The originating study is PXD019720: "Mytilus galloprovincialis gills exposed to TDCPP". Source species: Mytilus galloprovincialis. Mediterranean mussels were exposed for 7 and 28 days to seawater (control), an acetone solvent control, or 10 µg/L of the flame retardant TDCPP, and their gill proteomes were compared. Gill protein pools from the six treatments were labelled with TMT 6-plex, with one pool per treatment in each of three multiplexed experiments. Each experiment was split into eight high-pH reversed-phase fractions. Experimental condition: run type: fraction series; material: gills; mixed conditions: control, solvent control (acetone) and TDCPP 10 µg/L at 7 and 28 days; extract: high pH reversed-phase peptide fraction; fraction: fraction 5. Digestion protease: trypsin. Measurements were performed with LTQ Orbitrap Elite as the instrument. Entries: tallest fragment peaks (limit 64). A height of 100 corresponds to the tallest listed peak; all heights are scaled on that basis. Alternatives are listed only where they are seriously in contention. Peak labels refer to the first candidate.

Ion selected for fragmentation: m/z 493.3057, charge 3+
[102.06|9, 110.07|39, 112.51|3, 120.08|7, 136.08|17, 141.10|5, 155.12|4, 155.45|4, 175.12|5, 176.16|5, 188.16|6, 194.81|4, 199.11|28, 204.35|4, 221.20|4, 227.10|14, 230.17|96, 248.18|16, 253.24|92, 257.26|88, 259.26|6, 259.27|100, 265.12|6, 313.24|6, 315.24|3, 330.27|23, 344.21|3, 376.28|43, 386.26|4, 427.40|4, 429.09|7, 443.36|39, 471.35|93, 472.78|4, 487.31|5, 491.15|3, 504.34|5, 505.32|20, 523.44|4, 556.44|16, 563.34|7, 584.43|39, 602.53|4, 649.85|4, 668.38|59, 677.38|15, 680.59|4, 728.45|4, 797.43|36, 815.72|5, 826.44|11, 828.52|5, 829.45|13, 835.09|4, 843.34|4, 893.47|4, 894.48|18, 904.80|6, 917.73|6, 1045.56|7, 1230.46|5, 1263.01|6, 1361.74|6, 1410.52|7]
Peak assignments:
y(1) +K(+229.16) 376.28
y(2) +E 505.32
y(3) +Y 668.38
y(4) +E 797.43
y(5) +P 894.48
b(2) +K(+229.16)L 471.35
b(3) +I 584.43
y(2)-H2O 487.31
a(1) 330.27
a(2) 443.36
a(3) 556.44
Imm-E 102.06
Imm-Y 136.08
tag ion 230.17
Interpretation: K(+229.16)LIPEYEK(+229.16)
Certainty: strong
Alternatives: (+229.16)-KLIPEYEK(+229.16), very weak
The peaks do not settle the modification site.
PTMs: a TMT 6/10/11-plex tag on K1 and a TMT 6/10/11-plex tag on K8; Chemical formula: C64[13C]8H118N12[15N]2O18; Precursor mass error: -0.3 ppm; Bond coverage: 6 of 7; From protein: Protein disulfide-isomerase (MGAL_10B041861, A0A8B6G1S8); Taxon: Mytilus galloprovincialis; Order not shown by the fragments: K1-L2